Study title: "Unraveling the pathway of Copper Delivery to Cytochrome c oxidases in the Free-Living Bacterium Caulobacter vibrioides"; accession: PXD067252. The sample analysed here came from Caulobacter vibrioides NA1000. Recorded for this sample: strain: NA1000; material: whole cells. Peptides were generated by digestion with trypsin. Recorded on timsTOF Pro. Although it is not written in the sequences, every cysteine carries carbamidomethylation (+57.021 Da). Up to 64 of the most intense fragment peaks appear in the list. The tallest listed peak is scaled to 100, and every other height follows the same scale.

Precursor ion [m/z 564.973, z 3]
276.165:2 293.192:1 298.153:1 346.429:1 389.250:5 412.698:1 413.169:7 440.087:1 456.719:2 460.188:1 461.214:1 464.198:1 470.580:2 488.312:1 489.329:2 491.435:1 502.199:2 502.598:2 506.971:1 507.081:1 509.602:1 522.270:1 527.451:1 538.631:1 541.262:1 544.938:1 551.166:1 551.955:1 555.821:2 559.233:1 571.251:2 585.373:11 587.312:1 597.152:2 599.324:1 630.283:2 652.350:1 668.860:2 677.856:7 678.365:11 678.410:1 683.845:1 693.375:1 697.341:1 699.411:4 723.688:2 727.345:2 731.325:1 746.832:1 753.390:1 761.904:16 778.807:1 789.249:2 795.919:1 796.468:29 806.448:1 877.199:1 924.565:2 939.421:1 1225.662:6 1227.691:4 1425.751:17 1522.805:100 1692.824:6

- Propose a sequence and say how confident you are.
  AVPAEDWKPNPVLTR - 99%

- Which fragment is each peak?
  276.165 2 y2
293.192 1 y5 2+
298.153 1 unassigned
346.429 1 unassigned
389.250 5 y3
412.698 1 unassigned
413.169 7 int. PAED
440.087 1 unassigned
456.719 2 unassigned
460.188 1 unassigned
461.214 1 unassigned
464.198 1 unassigned
470.580 2 unassigned
488.312 1 y4
489.329 2 unassigned
491.435 1 unassigned
502.199 2 unassigned
502.598 2 unassigned
506.971 1 unassigned
507.081 1 unassigned
509.602 1 unassigned
522.270 1 unassigned
527.451 1 unassigned
538.631 1 unassigned
541.262 1 unassigned
544.938 1 unassigned
551.166 1 unassigned
551.955 1 unassigned
555.821 2 y9 2+
559.233 1 unassigned
571.251 2 unassigned
585.373 11 y5
587.312 1 unassigned
597.152 2 unassigned
599.324 1 unassigned
630.283 2 unassigned
652.350 1 unassigned
668.860 2 y11-H2O 2+
677.856 7 y11 2+
678.365 11 unassigned
678.410 1 unassigned
683.845 1 unassigned
693.375 1 unassigned
697.341 1 unassigned
699.411 4 y6
723.688 2 unassigned
727.345 2 int. PAEDWK
731.325 1 unassigned
746.832 1 unassigned
753.390 1 y13-NH3 2+
761.904 16 y13 2+
778.807 1 unassigned
789.249 2 unassigned
795.919 1 unassigned
796.468 29 y7
806.448 1 unassigned
877.199 1 unassigned
924.565 2 y8
939.421 1 unassigned
1225.662 6 y10
1227.691 4 unassigned
1425.751 17 y12
1522.805 100 y13
1692.824 6 unassigned